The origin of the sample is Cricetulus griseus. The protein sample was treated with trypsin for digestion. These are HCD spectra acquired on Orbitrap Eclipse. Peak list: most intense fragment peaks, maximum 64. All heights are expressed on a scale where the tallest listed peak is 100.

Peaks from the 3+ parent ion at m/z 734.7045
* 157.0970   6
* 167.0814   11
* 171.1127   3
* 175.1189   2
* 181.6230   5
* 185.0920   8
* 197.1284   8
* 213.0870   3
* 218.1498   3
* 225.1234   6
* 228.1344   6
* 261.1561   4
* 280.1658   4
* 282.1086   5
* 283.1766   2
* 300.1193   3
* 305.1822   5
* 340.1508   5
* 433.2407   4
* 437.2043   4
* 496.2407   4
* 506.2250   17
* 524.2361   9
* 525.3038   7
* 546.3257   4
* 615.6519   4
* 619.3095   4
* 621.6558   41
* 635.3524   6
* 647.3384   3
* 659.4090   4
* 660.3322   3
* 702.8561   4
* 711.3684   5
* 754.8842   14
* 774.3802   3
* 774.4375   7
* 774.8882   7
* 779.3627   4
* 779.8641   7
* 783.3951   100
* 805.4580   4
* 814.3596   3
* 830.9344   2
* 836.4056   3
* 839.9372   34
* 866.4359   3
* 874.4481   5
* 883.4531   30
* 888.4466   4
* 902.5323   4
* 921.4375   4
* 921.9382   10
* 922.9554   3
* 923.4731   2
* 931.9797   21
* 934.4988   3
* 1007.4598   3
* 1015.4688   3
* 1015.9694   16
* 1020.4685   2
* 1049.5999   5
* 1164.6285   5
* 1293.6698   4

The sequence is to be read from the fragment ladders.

For the precursor at m/z 734.7045 in charge state 3+, the neutral mass is 2201.092 Da.

Here is the y series, read from the C-terminus and starting from water plus a proton (19.018):
y2 218.1498: +199.1320 = a gap that could be A + K
y3 305.1822: +87.0324 = S
y4 433.2407: +128.0585 = Q
y5 546.3257: +113.0850 = L/I
y6 659.4090: +113.0833 = L/I
y7 774.4375: +115.0285 = D
y8 902.5323: +128.0948 = K
y9 1049.5999: +147.0676 = F
y10 1164.6285: +115.0286 = D
y11 1293.6698: +129.0413 = E
Difference between MH+ and the last y ion: 908.43 = residues left unassigned

Stepping through the b ions from the N-terminus, beginning from a proton (1.007):
b? 225.1234: +224.1161 = residues left unassigned
b? 340.1508: +115.0274 = D
b? 437.2043: +97.0535 = P
b? 524.2361: +87.0318 = S

Across the two ladders, b 524.2361 to the complement of y 1293.6698: 385.20 = residues left unassigned

These singly charged ions give only part of the sequence: [224.1161 Da]DPS[385.20 Da]EDFKDLLQS[199.1320 Da]. L is written for L/I.

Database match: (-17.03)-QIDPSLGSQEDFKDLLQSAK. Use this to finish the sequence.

- (-17.03)-QI: calculated 224.116, observed 224.1161
- LGSQ: calculated 385.196, observed 385.20
- AK: calculated 199.132, observed 199.1320
Calculated mass 2201.085 Da; observed 2201.092 Da.

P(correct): 99%
Interpreted peaks: 218.1498 -> y2, 305.1822 -> y3, 433.2407 -> y4, 546.3257 -> y5, 659.4090 -> y6, 774.4375 -> y7, 902.5323 -> y8, 1049.5999 -> y9, 525.3038 -> y9++, 1164.6285 -> y10, 1293.6698 -> y11, 647.3384 -> y11++, 711.3684 -> y12++, 754.8842 -> y13++, 783.3951 -> y14++, 839.9372 -> y15++, 883.4531 -> y16++, 931.9797 -> y17++, 621.6558 -> y17+++, 225.1234 -> b2, 340.1508 -> b3, 437.2043 -> b4, 524.2361 -> b5, 702.8561 -> y12-NH3++, 774.8882 -> y14-NH3++, 830.9344 -> y15-H2O++, 874.4481 -> y16-H2O++, 923.4731 -> y17-NH3++, 506.2250 -> b5-H2O, 619.3095 -> b6-H2O, 1020.4685 -> b10-H2O, 197.1284 -> a2, 496.2407 -> a5, 157.0970 -> internal PS-CO, 167.0814 -> internal PS-H2O, 171.1127 -> internal LG, 185.0920 -> internal PS, 213.0870 -> internal DP, 282.1086 -> internal DPS-H2O, 300.1193 -> internal DPS